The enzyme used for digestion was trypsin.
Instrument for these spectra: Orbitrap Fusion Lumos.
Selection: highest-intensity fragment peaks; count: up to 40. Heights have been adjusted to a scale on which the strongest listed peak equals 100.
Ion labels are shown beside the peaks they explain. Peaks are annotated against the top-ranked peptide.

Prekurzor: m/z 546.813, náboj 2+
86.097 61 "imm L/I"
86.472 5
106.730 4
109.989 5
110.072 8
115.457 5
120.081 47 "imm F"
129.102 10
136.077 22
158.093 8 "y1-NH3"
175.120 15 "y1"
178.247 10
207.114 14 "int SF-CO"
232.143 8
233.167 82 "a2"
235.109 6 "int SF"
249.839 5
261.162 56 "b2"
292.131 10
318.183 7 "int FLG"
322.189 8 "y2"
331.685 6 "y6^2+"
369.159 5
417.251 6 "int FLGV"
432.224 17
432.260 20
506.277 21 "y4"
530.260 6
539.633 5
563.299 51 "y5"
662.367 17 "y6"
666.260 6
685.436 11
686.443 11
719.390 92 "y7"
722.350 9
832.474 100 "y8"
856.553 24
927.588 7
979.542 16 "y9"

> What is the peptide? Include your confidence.
IFLGVGPSFR (prob. 99%)

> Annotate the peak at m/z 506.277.
m/z 506.277, ion y4, the last 4 residues (PSFR), charge 1+.

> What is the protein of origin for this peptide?
OmpA-like domain-containing protein (CLI71_07180, A0A2A6EFB3), residues 112 to 121 (other genes whose proteins hold it: 10).